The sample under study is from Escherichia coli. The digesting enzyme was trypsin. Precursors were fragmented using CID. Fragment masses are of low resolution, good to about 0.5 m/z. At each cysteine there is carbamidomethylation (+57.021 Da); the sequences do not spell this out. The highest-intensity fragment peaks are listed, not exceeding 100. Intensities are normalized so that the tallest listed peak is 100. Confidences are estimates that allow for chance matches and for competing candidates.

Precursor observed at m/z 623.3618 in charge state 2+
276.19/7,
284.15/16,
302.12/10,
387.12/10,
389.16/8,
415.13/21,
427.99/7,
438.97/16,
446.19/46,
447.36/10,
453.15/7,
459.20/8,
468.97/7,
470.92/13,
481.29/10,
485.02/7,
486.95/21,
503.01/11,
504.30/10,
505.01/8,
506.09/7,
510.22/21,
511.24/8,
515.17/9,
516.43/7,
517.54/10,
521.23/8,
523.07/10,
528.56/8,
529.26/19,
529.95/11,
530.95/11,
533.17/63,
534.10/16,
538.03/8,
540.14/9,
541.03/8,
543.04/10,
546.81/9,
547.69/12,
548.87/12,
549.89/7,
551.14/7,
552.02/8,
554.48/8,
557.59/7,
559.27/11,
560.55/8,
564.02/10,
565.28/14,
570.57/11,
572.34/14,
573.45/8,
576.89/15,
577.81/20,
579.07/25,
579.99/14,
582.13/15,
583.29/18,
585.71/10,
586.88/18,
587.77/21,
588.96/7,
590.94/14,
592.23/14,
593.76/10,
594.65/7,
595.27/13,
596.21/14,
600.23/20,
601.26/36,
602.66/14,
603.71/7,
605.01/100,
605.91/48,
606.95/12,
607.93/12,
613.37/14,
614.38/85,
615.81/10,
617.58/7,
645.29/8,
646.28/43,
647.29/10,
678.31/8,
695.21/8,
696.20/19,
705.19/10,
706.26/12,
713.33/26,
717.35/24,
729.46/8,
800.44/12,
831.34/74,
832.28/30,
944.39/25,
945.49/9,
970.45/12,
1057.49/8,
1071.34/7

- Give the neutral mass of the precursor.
  Applying (m/z − 1.00728) × 2 yields 1244.709 Da.

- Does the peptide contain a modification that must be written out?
  No modification to report.

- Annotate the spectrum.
  276.19 y2, 389.16 y3, 446.19 y4, 533.17 y5, 646.28 y6, 717.35 y7, 831.34 y8, 944.39 y9, 1057.49 y10, 302.12 b3, 415.13 b4, 600.23 b6, 713.33 b7, 800.44 b8, 970.45 b10, 515.17 y5-H2O, 284.15 b3-H2O, 695.21 b7-H2O, 387.12 a4, 529.26 b5 or y10++, 614.38 precursor-H2O++, 447.36 y4 13C, 534.10 y5 13C, 647.29 y6 13C, 832.28 y8 13C, 945.49 y9 13C

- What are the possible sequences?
    TSLINAISGLTR (very high)